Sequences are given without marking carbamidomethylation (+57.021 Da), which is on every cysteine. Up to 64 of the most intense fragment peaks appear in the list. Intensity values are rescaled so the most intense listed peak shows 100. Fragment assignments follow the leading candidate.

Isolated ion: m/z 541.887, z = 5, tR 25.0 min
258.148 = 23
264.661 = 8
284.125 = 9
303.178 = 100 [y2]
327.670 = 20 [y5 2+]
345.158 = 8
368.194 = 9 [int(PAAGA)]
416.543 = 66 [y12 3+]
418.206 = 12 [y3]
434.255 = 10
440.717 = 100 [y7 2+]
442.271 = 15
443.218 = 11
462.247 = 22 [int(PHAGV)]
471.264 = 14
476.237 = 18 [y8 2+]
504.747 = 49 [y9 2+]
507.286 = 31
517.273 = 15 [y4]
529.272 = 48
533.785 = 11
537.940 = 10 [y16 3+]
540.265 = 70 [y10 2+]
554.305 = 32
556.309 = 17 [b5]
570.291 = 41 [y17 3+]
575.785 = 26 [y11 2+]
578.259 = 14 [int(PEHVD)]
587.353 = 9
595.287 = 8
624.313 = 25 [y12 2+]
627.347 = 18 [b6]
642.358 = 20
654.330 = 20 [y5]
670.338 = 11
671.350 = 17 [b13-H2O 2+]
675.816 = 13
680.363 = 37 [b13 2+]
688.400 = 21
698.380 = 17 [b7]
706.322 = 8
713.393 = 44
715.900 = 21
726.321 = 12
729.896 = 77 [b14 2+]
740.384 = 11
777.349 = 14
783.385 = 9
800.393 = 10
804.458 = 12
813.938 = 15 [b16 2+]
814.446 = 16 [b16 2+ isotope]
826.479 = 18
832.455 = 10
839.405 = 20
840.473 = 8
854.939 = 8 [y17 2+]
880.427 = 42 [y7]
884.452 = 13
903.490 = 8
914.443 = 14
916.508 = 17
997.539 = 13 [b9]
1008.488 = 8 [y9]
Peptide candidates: {"AKQDLAAWLPHAGVPAAGAPEHVDQR": "strong, 90%"}
Mods: none; Elemental formula: C120H185N37O35; Bonds covered: 16 of 25; From protein: Methylenetetrahydrofolate--tRNA-(uracil-5-)-methyltransferase TrmFO (trmFO, Q9S449); Residues: 430-455; Species: Myxococcus xanthus; Order taken from the database: A1-L5, W8-L9, H11-G13, P20-E21, Q25-R26

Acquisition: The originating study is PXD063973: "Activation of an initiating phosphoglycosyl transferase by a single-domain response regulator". Organism: Myxococcus xanthus DK 1622. Recorded for this sample: strain: DK1622 background; material: cells. The digesting enzyme was trypsin. Setup: Orbitrap Exploris 480, HCD.